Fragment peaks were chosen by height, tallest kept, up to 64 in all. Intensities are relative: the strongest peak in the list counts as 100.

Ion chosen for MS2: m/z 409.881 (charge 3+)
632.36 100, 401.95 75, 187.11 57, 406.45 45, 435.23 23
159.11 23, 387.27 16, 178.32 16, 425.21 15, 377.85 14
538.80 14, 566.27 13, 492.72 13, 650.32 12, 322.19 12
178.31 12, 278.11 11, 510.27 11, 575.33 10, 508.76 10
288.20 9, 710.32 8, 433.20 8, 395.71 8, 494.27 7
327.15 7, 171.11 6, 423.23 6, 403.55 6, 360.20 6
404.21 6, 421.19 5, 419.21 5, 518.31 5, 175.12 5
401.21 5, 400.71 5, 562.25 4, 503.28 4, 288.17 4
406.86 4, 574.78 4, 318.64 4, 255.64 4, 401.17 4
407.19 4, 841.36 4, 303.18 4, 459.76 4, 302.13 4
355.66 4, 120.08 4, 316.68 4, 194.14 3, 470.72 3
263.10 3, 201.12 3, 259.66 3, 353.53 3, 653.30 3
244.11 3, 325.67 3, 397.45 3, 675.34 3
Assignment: SSHVNAGGMVLR (fairly confident)
Explained intensity: 30%; Bond coverage: 6 of 11; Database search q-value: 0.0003; Neutral mass: 1226.621 Da
Peak assignments:
y_6: 632.36
y_3: 387.27
y_5: 575.33
y_2: 288.20
b_8: 710.32
b_7 2+: 327.15
precursor-NH3 3+: 404.21
b_9 2+: 421.19
y_4: 518.31
y_1: 175.12
y_8-NH3 2+ 13C: 401.21
y_8-NH3 2+: 400.71
y_5 2+: 288.17
b_7-NH3 2+: 318.64
b_9: 841.36
b_8 2+: 355.66
y_6 2+: 316.68
y_3 2+: 194.14
b_10 2+: 470.72
y_4 2+: 259.66
b_7: 653.30

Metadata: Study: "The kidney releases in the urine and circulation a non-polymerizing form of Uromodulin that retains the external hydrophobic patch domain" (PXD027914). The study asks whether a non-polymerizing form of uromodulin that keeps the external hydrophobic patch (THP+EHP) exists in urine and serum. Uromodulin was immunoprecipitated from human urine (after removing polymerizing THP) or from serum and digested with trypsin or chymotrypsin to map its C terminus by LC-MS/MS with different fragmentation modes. The sample: organism: Homo sapiens; method: Orbitrap Fusion Lumos, trypsin digest, EThcD. Digestion: trypsin. The peptide ions were fragmented by EThcD.